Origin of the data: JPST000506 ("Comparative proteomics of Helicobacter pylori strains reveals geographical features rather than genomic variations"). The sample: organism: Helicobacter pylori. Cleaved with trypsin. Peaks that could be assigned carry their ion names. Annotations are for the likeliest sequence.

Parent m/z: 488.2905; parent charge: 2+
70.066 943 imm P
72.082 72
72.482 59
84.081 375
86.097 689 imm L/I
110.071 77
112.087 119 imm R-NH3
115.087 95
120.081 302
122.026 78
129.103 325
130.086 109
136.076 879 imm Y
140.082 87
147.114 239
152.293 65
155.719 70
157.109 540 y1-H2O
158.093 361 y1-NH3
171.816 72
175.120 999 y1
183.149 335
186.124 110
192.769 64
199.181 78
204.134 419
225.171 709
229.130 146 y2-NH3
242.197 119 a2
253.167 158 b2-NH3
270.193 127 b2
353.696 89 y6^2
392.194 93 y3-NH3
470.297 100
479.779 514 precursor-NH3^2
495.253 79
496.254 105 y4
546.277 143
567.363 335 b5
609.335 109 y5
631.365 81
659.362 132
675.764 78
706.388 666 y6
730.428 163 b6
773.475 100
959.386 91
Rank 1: RIPISYAR (confidence 99%)
Formula: C44H74N14O11
Intensity explained: 61%
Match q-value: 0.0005
Precursor neutral mass: 974.566 Da
Residues whose order the peaks leave open: R1-I2